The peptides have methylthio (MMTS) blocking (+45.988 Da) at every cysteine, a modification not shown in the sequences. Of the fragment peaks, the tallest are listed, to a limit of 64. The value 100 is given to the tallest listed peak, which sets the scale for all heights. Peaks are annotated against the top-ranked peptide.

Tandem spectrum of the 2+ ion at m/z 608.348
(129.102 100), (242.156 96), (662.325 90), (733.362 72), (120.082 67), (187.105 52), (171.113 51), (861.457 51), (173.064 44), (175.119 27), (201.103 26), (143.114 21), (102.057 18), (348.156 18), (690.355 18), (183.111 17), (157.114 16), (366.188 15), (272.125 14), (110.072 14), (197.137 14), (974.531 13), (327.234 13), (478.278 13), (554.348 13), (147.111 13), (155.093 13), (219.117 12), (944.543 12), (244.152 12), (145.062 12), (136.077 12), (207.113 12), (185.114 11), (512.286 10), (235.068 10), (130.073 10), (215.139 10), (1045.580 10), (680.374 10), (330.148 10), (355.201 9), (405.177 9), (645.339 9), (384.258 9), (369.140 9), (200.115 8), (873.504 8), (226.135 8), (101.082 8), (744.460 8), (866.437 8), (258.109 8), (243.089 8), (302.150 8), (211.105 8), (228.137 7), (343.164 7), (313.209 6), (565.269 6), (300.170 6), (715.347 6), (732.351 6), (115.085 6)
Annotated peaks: 120.082 is imm F | 171.113 is b2 | 175.119 is y1 | 302.150 is PGF internal | 384.258 is AALK internal | 512.286 is b11-H2O 2+ | 565.269 is y5 | 662.325 is y6 | 715.347 is y7-H2O | 733.362 is y7 | 861.457 is y8 | 1045.580 is y10
Shortlist:
1. VAALKAPGFGER (toss-up)
2. VAAIKAPGFGER (toss-up)
These differ only by I and L, which have the same mass.
Neutral mass: 1214.681 Da

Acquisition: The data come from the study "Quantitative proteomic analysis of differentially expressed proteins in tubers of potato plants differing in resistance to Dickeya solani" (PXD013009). Sample from Solanum tuberosum. Recorded for this sample: material: tuber tissue. The digesting enzyme was trypsin. Run on Q Exactive.